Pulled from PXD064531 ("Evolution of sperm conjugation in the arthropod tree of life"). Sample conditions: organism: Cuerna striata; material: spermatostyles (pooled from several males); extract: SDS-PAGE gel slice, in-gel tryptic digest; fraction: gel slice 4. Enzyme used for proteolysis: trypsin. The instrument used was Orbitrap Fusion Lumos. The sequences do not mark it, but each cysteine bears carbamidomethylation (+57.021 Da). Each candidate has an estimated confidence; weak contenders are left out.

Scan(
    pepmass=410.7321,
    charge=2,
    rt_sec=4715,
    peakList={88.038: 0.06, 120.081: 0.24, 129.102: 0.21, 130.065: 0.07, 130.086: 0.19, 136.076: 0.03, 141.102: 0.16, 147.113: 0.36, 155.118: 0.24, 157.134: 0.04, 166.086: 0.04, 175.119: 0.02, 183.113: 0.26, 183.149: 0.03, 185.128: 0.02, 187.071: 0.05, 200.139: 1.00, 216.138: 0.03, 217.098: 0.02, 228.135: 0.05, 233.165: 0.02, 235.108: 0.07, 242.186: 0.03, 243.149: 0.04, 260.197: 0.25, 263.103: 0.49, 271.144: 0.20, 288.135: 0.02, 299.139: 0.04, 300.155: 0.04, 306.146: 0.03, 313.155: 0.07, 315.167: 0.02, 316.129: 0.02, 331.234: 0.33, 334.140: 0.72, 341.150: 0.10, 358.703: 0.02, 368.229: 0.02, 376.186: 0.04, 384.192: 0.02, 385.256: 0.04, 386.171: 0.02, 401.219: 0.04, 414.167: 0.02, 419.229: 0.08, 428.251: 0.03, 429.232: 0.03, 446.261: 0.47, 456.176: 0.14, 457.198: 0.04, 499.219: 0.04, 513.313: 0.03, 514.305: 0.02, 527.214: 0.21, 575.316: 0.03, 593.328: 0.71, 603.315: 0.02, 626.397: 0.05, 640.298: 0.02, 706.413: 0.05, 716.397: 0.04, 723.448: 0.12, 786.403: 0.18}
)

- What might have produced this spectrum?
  {"NIFDALK": "99%"}

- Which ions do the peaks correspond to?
  y1 147.113, y2 260.197, y3 331.234, y4 446.261, y5 593.328, y6 706.413, b2 228.135, y1-H2O 129.102, y1-NH3 130.086, y2-H2O 242.186, y4-H2O 428.251, y4-NH3 429.232, y5-H2O 575.316, a2 200.139, int(AL-CO) 157.134, int(AL) 185.128, int(DA) 187.071, int(FD-CO) 235.108, int(FD) 263.103, int(DAL) 300.155, int(FDA) 334.140, int(IFD) 376.186, Imm-F 120.081

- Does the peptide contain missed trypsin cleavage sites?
  No missed sites.

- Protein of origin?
  Mitochondrial carrier protein (g.18897, A0A1B6FGU0, Cuerna arida), residues 17 to 23.

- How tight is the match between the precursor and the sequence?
  Compared with the calculated m/z (410.7318), the error amounts to +0.7 ppm.

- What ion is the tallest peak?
  Identity of m/z 200.139: a2 - the first 2 residues (NI), charge 1+, minus CO.